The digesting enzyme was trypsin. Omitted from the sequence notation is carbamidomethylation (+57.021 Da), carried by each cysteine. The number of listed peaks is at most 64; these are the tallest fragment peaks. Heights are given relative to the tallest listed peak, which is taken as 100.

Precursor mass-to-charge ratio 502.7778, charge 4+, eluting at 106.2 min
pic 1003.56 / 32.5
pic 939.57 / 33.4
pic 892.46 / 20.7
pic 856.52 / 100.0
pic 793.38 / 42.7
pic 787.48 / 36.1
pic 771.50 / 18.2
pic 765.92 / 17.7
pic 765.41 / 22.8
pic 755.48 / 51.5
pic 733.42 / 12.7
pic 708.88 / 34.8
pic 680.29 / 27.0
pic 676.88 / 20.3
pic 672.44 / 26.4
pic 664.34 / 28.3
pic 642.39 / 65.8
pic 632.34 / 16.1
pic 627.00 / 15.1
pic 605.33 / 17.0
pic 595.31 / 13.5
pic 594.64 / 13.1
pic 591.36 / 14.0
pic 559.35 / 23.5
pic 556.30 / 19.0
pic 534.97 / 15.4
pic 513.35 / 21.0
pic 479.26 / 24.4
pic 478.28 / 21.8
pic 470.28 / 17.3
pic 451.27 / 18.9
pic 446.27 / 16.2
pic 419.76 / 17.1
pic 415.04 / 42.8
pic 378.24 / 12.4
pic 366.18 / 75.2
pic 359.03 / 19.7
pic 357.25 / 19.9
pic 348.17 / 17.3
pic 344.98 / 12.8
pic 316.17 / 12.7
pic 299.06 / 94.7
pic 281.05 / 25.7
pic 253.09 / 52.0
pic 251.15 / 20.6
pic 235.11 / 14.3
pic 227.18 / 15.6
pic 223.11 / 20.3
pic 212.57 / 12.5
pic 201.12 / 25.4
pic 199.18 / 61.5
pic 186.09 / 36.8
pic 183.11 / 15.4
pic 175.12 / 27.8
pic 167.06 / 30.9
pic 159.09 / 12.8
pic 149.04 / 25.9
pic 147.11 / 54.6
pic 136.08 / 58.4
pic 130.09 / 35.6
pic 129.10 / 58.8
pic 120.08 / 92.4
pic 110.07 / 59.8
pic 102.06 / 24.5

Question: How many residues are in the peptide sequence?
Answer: Residues: 17.

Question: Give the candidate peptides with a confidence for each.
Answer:
- ILDHLGQEVM[+15.9949]TLERPLK [very strong]

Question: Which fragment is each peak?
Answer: y(7) at 856.52 | int LDH at 366.18 | y(5) at 642.39 | a(2) at 199.18 | imm(H) at 110.07 | y(1)-H2O at 129.10 | y(1) at 147.11 | y(6) at 755.48 | y(1)-NH3 at 130.09 | y(12)²⁺ at 708.88 | y(8)-CH4SO at 939.57 | y(8) at 1003.56 | imm(E) at 102.06 | b(4) at 479.26 | y(4) at 513.35 | y(12)-CH4SO²⁺ at 676.88 | y(3) at 357.25 | y(14)³⁺ at 556.30 | a(4) at 451.27 | y(7)-H2O²⁺ at 419.76 | y(16)³⁺ at 632.34 | b(2) at 227.18 | y(15)³⁺ at 594.64 | y(6)²⁺ at 378.24

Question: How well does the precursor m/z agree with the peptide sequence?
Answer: Taking 502.7779 as the calculated m/z, the error equals -0.1 ppm.

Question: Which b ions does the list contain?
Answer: b2 and b4.

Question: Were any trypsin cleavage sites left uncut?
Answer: No, none.

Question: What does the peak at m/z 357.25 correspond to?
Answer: The m/z 357.25 peak is y(3), meaning the last 3 residues (PLK), charge 1+.